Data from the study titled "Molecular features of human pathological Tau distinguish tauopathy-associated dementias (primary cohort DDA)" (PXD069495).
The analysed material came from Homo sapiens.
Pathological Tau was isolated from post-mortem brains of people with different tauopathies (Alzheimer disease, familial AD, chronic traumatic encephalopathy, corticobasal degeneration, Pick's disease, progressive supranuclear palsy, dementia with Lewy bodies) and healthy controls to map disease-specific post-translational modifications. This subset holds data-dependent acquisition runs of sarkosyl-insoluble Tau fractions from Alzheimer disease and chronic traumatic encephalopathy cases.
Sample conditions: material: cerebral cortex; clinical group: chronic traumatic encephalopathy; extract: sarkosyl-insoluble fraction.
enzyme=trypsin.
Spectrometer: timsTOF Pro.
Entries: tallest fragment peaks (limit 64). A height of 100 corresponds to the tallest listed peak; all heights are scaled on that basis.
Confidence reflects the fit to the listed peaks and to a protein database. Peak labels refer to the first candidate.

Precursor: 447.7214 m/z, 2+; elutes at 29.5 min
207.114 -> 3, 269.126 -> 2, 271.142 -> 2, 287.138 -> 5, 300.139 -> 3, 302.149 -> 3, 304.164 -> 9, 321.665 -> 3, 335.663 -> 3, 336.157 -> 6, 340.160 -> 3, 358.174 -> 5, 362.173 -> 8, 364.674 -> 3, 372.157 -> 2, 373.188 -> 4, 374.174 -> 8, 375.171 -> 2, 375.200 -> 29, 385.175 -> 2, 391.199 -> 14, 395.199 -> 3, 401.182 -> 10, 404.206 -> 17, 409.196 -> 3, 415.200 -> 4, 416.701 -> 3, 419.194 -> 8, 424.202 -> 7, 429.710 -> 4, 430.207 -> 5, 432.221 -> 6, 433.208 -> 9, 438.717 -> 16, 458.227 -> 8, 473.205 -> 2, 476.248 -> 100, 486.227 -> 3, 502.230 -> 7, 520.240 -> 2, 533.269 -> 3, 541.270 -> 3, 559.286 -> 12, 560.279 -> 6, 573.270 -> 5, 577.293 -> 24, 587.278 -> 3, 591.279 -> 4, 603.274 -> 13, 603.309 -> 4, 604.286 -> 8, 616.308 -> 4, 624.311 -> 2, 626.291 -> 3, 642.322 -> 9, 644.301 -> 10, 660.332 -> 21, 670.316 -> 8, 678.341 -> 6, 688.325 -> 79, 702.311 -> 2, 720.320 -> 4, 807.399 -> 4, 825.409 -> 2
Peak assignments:
- y2+ +ER, 304.164
- y3+ +D, 419.194
- y5+ +IQ, 660.332
- y6+ +F, 807.399
- y6++, 404.206
- b4+, 476.248
- b5+ +D, 591.279
- b6+ +E, 720.320
- y2-NH3+, 287.138
- y3-H2O+, 401.182
- y5-H2O+, 642.322
- y5-H2O++, 321.665
- y6-H2O++, 395.199
- b5-H2O+, 573.270
- b6-H2O+, 702.311
- a2+, 207.114
- p-H2O++, 438.717
Sequence: SFIQDER (50%)